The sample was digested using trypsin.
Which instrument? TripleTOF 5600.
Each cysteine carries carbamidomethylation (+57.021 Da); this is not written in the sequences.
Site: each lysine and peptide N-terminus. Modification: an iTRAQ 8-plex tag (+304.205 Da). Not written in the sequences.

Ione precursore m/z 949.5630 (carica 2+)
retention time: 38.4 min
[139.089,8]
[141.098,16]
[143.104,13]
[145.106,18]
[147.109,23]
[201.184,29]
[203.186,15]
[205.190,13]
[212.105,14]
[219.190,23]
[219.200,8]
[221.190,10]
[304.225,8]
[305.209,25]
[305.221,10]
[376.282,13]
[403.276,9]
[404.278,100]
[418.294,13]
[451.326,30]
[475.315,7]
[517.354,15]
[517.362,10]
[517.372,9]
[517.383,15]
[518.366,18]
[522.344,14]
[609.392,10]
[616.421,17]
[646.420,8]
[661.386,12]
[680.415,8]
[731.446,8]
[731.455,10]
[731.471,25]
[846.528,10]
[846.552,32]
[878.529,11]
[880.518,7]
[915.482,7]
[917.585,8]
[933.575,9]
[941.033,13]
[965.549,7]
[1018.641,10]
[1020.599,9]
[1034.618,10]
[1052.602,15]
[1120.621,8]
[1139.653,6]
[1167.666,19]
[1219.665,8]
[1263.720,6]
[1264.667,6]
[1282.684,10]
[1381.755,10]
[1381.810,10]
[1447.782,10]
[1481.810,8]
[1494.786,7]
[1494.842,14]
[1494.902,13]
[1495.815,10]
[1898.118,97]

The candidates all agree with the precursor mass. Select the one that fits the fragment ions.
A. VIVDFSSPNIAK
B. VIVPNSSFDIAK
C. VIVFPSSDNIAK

A = VIVDFSSPNIAK.

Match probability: 0.99
Peak identities:
404.278 b_1
1898.118 prec
451.326 y_1
305.209 tag ion
731.471 y_4-H2O
1167.666 y_8
616.421 b_3
1052.602 b_7
522.344 y_2
1494.842 y_11
376.282 a_1
941.033 prec-NH3^2+
878.529 b_5
517.362 b_2
1282.684 y_9
731.455 b_4
846.528 y_5
1381.755 y_10
1447.782 b_11
933.575 y_6
1020.599 y_7
965.549 b_6
1264.667 y_9-H2O